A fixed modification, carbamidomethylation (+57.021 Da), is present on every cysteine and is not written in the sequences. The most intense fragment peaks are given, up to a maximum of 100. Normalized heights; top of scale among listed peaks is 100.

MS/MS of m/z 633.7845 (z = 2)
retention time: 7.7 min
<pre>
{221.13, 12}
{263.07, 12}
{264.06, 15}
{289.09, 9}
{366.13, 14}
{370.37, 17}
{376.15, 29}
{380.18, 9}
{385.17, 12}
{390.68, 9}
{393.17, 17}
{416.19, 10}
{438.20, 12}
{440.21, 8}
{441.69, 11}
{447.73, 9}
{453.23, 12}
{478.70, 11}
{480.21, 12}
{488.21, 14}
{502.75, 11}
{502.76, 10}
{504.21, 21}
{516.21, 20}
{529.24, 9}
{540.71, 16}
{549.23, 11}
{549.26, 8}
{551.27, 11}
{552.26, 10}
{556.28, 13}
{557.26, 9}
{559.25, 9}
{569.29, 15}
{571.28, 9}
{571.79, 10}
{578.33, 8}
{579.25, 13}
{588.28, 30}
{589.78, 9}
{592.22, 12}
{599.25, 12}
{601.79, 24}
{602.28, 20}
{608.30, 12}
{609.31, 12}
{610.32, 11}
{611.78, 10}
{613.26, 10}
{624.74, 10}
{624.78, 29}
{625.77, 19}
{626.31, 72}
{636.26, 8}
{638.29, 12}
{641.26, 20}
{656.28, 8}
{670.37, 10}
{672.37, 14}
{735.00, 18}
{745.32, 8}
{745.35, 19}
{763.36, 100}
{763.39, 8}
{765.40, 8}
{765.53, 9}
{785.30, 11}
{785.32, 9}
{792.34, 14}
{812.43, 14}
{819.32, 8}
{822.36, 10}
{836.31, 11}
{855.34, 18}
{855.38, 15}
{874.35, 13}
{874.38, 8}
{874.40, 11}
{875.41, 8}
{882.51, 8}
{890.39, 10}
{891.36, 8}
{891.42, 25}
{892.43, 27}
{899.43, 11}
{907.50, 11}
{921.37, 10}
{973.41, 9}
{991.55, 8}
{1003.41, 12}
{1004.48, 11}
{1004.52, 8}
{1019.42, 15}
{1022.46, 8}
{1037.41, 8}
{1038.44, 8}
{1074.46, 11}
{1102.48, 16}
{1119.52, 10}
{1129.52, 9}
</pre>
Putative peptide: M[+15.9949]DLQHGSSFTK
Estimated probability: 99%
PTMs: oxidation on M1 | Chemical formula: C53H83N15O19S | Monoisotopic mass: 1265.5710 Da | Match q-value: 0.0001 | Stretches of unproven order: S8-F9, T10-K11
Peak identities:
263.07,b2
376.15,b3
393.17,b7^2
440.21,b4-64
502.76,y9^2
504.21,b4
551.27,y10-18^2
552.26,y5-17
569.29,y5
601.79,prec-64^2
608.30,y6-18
624.78,prec-18^2
626.31,y6
641.26,b5
745.35,y7-18
763.36,y7
785.32,b7
855.34,b8-17
874.40,y8-17
891.42,y8
892.43,y8 M+1
1004.52,y9
1019.42,b9
1102.48,b10-18
1119.52,y10

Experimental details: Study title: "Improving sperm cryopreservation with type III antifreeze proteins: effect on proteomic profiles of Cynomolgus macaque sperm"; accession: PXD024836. Experimental condition: organism: Macaca fascicularis; material: sperm. The proteins underwent trypsin digestion. The experiment used timsTOF Pro as its mass spectrometer.